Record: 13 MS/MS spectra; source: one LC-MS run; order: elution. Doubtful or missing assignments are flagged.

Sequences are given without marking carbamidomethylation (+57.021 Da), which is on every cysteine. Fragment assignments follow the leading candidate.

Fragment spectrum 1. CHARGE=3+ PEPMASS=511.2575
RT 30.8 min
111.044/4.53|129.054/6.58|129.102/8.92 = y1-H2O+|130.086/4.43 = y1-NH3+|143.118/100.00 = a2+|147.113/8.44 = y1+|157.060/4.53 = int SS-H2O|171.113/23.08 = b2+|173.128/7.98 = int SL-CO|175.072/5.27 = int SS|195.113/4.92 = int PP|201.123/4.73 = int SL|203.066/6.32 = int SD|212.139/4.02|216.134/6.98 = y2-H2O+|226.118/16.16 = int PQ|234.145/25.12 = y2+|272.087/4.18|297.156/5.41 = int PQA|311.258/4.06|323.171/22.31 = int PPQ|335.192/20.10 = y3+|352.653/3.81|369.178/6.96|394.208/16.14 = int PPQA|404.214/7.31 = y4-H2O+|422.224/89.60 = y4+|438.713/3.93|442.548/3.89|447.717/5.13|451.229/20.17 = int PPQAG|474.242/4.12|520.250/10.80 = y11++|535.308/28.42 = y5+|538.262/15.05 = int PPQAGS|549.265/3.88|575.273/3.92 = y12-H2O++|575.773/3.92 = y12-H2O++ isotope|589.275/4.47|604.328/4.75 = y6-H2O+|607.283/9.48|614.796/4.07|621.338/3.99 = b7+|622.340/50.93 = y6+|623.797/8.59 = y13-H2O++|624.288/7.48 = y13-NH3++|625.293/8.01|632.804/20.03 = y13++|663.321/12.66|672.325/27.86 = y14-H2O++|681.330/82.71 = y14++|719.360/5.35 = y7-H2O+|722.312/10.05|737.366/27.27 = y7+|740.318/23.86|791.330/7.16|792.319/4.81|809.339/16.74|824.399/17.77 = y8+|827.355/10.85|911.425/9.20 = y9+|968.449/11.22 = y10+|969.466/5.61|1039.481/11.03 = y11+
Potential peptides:
  GLPPQAGSSDSLSTSK (almost certain)
Modifications: none
Neutral mass: 1530.751 Da
Order taken from the database: G1-L2, P4-Q5

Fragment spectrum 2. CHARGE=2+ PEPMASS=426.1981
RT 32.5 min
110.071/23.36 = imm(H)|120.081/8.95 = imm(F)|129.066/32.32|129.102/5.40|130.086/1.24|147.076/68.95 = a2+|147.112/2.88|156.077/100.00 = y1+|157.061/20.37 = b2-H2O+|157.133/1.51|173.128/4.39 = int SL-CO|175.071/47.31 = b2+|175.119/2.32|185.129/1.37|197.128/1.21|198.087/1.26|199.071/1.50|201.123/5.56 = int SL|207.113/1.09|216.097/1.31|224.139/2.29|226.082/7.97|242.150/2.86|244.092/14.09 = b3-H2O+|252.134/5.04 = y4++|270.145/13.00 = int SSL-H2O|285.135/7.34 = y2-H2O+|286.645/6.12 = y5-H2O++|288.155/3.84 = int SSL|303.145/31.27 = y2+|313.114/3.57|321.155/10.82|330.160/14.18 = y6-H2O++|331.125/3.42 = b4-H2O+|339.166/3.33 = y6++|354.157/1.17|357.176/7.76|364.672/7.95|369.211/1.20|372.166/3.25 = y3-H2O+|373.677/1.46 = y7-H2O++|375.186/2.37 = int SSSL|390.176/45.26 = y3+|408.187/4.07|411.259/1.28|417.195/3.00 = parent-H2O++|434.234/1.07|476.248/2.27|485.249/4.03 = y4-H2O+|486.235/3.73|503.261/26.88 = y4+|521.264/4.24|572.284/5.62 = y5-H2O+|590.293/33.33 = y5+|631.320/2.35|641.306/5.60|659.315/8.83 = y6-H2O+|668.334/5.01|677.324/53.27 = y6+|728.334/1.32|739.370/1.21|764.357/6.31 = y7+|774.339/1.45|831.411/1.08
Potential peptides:
  SSSSLSFH (almost certain)
Modifications: none
Neutral mass: 850.382 Da
Order taken from the database: none

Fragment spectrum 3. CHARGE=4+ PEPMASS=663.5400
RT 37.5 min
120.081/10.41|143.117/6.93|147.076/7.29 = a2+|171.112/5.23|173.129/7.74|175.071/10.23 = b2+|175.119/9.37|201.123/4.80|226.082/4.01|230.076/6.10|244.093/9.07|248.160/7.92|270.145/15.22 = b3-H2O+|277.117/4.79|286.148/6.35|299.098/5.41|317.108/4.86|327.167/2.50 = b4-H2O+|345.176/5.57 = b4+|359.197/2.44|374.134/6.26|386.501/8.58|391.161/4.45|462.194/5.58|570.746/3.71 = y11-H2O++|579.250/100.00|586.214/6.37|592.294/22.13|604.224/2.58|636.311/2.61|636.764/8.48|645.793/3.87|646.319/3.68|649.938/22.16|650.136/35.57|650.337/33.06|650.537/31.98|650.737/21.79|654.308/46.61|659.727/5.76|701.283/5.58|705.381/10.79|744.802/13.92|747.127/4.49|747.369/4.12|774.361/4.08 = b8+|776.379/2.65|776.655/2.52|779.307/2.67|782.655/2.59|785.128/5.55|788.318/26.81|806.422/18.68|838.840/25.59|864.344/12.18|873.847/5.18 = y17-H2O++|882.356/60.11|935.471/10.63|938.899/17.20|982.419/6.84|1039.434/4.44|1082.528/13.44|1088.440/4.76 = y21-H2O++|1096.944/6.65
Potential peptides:
  SSLGLDNSLSTSSEDPHSGCPSRSSS (about even)
Neutral mass: 2650.131 Da

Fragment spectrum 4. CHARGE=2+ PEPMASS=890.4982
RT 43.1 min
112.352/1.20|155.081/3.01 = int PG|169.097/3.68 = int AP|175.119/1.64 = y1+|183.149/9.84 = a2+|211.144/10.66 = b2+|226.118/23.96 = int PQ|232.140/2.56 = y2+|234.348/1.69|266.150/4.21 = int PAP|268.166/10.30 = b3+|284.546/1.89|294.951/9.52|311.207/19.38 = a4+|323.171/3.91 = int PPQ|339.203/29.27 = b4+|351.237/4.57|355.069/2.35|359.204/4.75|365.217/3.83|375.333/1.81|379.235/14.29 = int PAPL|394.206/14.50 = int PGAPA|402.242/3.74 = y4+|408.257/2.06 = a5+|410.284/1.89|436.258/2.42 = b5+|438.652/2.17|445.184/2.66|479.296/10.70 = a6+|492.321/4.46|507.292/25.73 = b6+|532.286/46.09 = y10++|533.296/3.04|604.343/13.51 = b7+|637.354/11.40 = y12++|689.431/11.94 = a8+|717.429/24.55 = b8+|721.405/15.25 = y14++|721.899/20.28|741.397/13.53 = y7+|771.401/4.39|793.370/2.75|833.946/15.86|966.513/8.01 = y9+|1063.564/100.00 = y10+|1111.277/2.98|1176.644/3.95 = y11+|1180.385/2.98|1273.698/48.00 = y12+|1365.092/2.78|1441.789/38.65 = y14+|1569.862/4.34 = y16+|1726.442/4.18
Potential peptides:
  LPGAPAPLPPQPQNGLGR (almost certain)
Modifications: none
Neutral mass: 1778.982 Da
Order taken from the database: L1-P2, P10-Q11, P12-N14, G15-L16

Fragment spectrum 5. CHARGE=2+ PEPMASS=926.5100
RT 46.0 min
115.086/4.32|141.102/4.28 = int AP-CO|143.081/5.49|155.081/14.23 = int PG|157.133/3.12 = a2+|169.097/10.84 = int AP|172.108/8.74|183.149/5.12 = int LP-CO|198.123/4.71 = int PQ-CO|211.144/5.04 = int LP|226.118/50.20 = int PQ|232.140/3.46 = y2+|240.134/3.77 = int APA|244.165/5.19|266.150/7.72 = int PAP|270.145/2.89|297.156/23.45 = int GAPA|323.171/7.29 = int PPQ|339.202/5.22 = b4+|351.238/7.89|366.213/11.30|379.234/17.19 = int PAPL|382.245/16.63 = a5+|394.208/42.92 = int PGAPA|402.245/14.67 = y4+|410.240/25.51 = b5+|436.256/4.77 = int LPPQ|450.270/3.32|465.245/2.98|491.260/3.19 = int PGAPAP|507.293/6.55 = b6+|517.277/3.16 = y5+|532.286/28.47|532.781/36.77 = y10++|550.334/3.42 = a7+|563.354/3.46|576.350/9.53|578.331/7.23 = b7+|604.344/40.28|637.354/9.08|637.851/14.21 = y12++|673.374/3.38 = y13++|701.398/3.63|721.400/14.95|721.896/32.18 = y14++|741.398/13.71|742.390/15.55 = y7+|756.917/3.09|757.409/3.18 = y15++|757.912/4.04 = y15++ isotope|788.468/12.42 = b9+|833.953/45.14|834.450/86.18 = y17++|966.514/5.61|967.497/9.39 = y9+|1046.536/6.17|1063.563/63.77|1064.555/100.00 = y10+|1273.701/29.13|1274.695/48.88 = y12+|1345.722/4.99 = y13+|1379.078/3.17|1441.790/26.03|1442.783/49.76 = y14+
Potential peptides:
  ALPGAPAPLPPQPQN[Deamidated]GLGR (almost certain)
Modifications: deamidation on N15
Neutral mass: 1851.005 Da
Order taken from the database: A1-L2, P3-G4, P8-L9, P11-Q12, P13-Q14, G16-L17, G18-R19

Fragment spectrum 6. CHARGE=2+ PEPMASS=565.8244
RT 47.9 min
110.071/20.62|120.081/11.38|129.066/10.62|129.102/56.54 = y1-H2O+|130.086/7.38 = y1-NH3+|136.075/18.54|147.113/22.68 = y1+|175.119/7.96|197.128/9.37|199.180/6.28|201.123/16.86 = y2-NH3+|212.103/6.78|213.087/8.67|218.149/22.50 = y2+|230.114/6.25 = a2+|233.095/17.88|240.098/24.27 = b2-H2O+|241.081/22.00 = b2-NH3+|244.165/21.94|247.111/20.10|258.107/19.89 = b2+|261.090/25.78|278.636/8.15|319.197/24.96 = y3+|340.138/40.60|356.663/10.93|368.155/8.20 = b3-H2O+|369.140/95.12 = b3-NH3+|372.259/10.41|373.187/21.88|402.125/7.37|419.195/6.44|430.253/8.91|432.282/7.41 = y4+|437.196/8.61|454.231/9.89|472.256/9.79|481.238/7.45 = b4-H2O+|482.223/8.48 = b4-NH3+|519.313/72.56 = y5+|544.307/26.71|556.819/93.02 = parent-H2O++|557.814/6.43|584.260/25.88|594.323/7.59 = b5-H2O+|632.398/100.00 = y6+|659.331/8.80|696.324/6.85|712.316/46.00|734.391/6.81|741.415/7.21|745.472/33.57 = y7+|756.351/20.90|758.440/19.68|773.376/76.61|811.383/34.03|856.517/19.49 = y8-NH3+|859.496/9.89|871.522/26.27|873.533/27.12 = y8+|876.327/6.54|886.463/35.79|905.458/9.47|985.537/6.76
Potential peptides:
  QEQILSLTAK (almost certain)
Modifications: none
Neutral mass: 1129.634 Da
Order taken from the database: Q1-E2

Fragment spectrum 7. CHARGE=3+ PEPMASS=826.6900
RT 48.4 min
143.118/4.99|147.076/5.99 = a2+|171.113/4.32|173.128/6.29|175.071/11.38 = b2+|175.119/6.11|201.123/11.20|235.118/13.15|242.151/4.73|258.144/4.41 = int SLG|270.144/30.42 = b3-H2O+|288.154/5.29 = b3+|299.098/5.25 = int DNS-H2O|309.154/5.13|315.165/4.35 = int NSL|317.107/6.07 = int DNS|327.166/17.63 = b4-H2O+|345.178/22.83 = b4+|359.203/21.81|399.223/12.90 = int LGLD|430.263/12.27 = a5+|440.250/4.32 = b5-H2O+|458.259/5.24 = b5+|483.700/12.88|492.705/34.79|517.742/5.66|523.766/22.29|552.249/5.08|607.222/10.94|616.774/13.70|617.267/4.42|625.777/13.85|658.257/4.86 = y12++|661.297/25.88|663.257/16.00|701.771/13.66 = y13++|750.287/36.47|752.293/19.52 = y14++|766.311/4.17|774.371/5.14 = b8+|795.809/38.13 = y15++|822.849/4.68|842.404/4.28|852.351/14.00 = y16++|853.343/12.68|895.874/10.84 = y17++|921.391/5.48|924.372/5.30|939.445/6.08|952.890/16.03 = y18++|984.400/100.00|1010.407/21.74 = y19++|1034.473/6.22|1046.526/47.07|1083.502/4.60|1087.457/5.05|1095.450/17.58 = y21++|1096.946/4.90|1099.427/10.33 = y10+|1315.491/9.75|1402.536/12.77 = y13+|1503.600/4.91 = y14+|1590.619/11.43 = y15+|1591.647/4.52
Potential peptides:
  SSLGLDNSLSTSSEDPHSGCPSRS selected as M+1 (highly likely)
Modifications: only the fixed ones
Neutral mass: 2477.048 Da (M+1 peak)
Order taken from the database: S13-E14, D15-S24

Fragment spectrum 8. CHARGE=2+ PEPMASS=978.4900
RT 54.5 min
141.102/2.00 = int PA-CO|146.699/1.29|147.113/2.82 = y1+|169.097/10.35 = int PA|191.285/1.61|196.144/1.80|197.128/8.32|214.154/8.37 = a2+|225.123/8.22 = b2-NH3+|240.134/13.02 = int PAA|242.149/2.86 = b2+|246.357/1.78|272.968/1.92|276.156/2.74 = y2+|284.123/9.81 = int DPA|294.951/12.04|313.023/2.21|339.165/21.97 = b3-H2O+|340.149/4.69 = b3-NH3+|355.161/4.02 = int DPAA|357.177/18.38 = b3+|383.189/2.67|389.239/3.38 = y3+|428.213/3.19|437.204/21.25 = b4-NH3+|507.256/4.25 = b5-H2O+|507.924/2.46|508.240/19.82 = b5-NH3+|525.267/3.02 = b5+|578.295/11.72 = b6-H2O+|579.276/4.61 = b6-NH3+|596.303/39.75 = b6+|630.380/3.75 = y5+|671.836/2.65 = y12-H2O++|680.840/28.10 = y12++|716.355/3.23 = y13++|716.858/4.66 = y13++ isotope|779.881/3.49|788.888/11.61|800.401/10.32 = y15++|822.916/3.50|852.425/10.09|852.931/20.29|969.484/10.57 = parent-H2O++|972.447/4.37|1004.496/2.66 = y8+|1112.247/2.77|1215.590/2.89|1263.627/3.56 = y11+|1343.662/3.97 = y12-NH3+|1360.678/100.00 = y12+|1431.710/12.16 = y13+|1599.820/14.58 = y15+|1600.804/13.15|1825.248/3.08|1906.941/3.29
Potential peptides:
  QLDPAAPGTTNMEQLLEK (almost certain)
Modifications: none
Neutral mass: 1954.965 Da
Order taken from the database: Q1-L2, P4-A5, G8-T10, N11-E13, Q14-L15

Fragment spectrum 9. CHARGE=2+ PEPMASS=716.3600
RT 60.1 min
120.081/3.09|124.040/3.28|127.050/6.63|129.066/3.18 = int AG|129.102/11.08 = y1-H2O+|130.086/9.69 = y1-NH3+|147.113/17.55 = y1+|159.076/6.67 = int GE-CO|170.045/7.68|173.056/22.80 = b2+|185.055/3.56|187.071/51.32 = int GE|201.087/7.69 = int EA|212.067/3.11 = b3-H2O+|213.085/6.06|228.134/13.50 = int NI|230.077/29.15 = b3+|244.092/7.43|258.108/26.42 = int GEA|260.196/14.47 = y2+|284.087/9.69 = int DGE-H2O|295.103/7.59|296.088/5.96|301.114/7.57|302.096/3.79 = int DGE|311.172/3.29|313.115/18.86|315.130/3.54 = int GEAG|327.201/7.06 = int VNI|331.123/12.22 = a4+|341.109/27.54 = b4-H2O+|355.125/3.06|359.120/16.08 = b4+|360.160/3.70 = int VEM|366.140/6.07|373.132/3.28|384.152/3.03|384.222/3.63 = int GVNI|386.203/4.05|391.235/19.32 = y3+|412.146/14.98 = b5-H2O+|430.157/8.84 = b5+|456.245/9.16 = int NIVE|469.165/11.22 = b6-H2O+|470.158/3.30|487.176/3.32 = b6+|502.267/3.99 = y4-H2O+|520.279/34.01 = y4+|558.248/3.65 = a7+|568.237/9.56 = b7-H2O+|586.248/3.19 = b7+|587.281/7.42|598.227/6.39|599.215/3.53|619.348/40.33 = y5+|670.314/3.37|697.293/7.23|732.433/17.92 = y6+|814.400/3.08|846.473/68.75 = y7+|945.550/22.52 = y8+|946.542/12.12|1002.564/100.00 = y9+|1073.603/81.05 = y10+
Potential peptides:
  GDGEAGVNIVEMLK (almost certain)
Modifications: none
Neutral mass: 1430.705 Da
Order taken from the database: G1-D2

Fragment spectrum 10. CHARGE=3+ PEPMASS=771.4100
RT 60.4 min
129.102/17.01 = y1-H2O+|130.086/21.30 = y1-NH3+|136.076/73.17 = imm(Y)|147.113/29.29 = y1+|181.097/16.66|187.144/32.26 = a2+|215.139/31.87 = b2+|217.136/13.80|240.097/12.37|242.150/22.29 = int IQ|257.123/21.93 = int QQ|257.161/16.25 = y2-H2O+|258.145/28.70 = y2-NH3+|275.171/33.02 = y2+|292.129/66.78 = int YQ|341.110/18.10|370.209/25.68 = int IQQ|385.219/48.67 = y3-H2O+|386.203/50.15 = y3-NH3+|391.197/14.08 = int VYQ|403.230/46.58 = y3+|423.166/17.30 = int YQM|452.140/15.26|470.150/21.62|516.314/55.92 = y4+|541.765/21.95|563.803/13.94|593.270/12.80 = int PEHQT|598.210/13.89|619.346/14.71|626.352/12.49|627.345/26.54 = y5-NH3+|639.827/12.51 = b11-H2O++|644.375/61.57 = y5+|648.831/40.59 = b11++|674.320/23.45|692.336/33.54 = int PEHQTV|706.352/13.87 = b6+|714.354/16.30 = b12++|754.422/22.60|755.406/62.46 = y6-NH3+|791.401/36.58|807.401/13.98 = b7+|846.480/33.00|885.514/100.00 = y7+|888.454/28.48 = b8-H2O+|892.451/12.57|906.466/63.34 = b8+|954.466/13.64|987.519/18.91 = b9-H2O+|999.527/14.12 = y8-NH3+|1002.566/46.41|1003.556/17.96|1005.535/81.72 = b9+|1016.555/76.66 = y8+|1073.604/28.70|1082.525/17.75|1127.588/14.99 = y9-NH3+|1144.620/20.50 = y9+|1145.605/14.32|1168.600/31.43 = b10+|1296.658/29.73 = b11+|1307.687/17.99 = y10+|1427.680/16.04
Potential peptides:
  LTPEHQTVVYQMIQQIQQK (almost certain)
Modifications: none
Neutral mass: 2311.208 Da
Order taken from the database: L1-T2, P3-Q6, I13-Q14

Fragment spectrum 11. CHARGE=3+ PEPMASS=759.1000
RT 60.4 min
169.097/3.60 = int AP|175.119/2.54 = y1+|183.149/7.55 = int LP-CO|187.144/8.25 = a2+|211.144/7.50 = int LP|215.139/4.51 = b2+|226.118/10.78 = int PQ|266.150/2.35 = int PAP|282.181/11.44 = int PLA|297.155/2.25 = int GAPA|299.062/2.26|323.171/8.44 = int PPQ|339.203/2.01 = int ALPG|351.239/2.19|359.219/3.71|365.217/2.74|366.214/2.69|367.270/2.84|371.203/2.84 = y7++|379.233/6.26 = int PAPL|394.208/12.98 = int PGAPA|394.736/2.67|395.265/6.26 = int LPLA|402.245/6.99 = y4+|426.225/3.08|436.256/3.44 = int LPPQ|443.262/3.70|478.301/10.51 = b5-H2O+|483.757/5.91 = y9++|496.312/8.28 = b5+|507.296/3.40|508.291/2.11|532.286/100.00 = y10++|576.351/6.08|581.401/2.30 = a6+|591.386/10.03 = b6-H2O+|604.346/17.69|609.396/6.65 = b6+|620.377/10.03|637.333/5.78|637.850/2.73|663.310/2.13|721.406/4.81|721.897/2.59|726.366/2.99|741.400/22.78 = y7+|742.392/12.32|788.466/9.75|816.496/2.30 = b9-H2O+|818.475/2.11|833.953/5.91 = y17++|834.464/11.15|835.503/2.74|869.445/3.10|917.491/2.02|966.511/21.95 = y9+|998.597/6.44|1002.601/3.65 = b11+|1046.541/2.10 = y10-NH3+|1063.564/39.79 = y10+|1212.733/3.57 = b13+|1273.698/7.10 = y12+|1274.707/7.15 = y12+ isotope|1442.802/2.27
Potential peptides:
  TLPLALPGAPAPLPPQPQNGLGR (almost certain)
Modifications: none
Neutral mass: 2274.278 Da
Order taken from the database: T1-L2, P3-A5, P7-A11, P12-L13, P15-Q16, P17-N19, G20-G22

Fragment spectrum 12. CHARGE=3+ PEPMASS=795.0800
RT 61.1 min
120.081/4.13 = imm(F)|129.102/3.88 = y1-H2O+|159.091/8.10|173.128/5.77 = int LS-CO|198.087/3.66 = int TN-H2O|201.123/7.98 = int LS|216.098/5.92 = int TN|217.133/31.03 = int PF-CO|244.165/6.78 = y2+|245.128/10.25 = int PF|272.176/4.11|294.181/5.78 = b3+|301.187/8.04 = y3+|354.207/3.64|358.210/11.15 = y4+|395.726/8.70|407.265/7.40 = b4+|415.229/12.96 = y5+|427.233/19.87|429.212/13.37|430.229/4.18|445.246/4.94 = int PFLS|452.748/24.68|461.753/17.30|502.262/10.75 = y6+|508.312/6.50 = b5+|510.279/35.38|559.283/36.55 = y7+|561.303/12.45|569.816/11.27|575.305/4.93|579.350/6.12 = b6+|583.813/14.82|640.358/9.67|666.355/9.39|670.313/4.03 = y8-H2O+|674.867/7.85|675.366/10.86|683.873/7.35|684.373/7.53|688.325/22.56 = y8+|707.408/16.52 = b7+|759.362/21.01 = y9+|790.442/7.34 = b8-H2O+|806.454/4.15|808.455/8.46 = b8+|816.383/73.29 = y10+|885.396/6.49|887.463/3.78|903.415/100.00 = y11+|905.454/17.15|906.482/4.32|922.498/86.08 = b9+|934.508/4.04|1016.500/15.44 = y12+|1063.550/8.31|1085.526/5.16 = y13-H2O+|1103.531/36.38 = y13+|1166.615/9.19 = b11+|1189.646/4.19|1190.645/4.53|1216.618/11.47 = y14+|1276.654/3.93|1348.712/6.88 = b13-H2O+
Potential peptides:
  PPVLTAQTNPFLSLSGAEGSGGGPK selected as M+1 (highly likely)
Modifications: none
Neutral mass: 2382.218 Da (M+1 peak)
Order taken from the database: P1-V3, P10-F11, P24-K25

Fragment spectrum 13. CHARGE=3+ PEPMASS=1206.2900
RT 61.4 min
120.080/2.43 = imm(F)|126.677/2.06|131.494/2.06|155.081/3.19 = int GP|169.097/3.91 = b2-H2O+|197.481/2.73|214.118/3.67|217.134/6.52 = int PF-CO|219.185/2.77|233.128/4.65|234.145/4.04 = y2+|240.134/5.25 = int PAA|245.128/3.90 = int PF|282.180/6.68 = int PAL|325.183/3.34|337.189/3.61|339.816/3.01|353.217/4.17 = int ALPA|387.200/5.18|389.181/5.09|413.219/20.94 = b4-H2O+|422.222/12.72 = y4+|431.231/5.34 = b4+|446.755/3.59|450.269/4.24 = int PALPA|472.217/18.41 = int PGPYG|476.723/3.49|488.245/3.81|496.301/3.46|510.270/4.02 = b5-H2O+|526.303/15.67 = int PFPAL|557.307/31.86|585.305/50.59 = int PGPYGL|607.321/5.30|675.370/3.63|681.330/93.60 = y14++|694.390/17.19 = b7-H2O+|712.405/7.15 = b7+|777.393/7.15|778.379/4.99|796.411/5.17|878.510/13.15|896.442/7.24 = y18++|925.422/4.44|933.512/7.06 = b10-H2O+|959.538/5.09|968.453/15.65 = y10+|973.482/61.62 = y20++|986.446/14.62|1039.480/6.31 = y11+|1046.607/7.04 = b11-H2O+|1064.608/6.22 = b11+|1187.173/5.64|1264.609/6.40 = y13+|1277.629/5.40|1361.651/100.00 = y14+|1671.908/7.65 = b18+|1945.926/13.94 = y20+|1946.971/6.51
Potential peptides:
  SVPFPALPAALPAAN[Deamidated]GPVPGPYGLPPQAGSSDSLSTSK (highly likely)
Modifications: deamidation on N15
Neutral mass: 3615.848 Da
Order taken from the database: S1-F4, P5-L7, P8-L11, P12-V18, P19-G20, P21-L24, P26-Q27, G29-L34, S35-T36, S37-K38

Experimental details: The sample originates from Homo sapiens. Acquired with HCD fragmentation.